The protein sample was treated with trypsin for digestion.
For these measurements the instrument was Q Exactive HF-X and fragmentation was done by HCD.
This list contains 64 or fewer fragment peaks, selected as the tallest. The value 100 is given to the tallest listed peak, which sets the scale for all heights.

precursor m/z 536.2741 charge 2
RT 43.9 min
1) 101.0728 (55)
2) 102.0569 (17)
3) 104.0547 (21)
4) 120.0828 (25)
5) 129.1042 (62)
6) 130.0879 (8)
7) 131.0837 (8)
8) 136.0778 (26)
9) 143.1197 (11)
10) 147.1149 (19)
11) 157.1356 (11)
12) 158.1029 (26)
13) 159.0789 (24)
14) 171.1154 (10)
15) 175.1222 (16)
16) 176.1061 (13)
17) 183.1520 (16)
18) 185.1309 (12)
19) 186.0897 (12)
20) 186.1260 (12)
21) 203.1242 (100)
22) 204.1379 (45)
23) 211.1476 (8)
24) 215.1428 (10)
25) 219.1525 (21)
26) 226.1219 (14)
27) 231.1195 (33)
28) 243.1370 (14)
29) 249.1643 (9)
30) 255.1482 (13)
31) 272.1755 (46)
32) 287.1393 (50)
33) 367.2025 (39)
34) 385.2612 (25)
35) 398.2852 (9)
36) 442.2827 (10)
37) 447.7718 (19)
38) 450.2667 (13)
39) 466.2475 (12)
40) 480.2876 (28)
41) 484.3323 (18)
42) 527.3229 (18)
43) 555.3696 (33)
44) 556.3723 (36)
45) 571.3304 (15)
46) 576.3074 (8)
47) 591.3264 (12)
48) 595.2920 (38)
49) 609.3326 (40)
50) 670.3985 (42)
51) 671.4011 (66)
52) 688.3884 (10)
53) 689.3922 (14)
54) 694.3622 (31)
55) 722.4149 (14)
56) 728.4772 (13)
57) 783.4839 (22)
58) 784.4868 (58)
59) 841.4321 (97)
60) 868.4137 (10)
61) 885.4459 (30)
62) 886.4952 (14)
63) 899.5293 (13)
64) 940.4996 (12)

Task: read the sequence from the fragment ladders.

The precursor has m/z 536.2741 and charge 2+, which gives a neutral mass of 1070.534 Da.

Here is the y series, read from the C-terminus and starting from water plus a proton (19.018):
y1 175.1222: +156.1044 = R
y3 466.2475: +291.1253 = a gap, perhaps Q + Y
y4 595.2920: +129.0445 = E
y5 694.3622: +99.0702 = V
y6 841.4321: +147.0699 = F
y7 940.4996: +99.0675 = V
The whole peptide (MH+) lies 131.04 above the last y ion, matching M

What the steps support is MVFVE<gap 291.1253>R; they leave the rest open.

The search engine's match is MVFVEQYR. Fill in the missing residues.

QY weighs 291.122, for the gap of 291.1253.
Whole peptide: calculated 1070.522 Da, measured 1070.534.

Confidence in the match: confident
Fragment matches: y1+ +R at 175.1222; y3+ +QY at 466.2475; y4+ +E at 595.2920; y5+ +V at 694.3622; y6+ +F at 841.4321; y7+ +V at 940.4996; b2+ +MV at 231.1195; a2+ at 203.1242; Q immonium at 101.0728; E immonium at 102.0569; M immonium at 104.0547; F immonium at 120.0828; Y immonium at 136.0778
Looks chimeric with: KVGLEENDLELYGK/3 at m/z 536.29, with y1+ at 147.1149; y2+ at 204.1379; y3+ at 367.2025; b4+ at 398.2852; y4+ at 480.2876; b5+ at 527.3229; y5+ at 609.3326; y6+ at 722.4149; b8+ at 885.4459